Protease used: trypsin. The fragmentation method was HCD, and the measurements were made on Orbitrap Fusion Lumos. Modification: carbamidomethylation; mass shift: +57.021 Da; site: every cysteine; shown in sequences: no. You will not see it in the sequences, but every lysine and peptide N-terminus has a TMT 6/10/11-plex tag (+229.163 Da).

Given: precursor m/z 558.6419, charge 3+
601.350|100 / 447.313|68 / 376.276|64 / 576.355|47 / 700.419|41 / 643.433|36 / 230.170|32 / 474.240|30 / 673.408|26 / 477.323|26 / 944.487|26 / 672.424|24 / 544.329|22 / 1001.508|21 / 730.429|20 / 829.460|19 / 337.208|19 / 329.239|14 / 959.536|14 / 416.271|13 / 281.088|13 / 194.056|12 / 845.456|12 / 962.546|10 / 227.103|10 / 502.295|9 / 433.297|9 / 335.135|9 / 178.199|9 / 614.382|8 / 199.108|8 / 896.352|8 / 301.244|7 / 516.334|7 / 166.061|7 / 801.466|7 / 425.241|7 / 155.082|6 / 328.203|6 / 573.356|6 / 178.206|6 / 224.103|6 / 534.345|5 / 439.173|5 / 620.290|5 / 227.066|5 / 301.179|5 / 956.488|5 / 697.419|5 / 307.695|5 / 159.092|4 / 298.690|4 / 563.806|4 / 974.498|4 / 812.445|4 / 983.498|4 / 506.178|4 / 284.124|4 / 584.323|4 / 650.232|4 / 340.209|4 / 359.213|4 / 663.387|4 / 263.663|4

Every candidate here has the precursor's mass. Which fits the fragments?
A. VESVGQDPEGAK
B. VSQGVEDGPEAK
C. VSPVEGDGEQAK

The answer is VSQGVEDGPEAK, option B. Matched b and y ion counts: 7 for A, 16 for B and 4 for C.

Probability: 99%
Peak labels: 601.35 = b4 | 447.31 = y2 | 376.28 = y1 | 576.36 = y3 | 700.42 = b5 | 230.17 = intact tag | 673.41 = y4 | 944.49 = b7 | 672.42 = a5 | 544.33 = b3 | 1001.51 = b8 | 730.43 = y5 | 829.46 = b6 | 337.21 = y4 2+ | 329.24 = b1 | 416.27 = b2 | 845.46 = y6 | 227.10 = internal PE | 199.11 = internal PE-CO | 301.24 = a1 | 516.33 = a3 | 801.47 = a6 | 155.08 = internal GP | 328.20 = y4-H2O 2+ | 573.36 = a4 | 956.49 = y7-H2O | 974.50 = y7 | 983.50 = b8-H2O | 284.12 = internal GPE | 584.32 = b4-NH3